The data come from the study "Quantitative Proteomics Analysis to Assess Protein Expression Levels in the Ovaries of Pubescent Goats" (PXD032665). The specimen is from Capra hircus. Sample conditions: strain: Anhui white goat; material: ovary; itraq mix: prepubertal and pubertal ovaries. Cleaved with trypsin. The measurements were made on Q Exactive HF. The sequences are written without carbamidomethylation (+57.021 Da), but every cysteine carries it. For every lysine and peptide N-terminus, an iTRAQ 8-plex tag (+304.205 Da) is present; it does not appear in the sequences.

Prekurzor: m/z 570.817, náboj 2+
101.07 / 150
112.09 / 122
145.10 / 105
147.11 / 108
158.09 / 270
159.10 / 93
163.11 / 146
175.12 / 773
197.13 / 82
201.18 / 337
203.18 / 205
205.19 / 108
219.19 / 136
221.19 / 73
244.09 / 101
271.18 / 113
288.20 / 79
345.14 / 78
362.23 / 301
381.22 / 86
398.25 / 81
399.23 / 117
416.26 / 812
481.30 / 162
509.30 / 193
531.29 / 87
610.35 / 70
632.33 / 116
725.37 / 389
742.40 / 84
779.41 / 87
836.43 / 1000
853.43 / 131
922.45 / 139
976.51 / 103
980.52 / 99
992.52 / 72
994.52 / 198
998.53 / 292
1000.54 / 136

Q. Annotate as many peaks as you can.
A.
y1 +R: 175.12
y2 +L: 288.20
y3 +Q: 416.26
y4 +D: 531.29
y5 +T: 632.33
y6 +F: 779.41
b1 +G: 362.23
b2 +F: 509.30
b3 +T: 610.35
b4 +D: 725.37
b5 +Q: 853.43
y1-NH3: 158.09
y2-NH3: 271.18
y3-H2O: 398.25
y3-NH3: 399.23
a2: 481.30
internal DQ: 244.09
internal TDQ: 345.14
imm(Q): 101.07
imm(R-NH3): 112.09

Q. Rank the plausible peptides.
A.
1) GFTDQLR (0.99)

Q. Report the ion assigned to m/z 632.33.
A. Ion y5 is the peak at m/z 632.33: the last 5 residues (TDQLR), charge 1+.

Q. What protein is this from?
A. Protein argonaute-3 (AGO3, A0A452E977), residues 470 to 476; number of other genes with the same peptide: 7.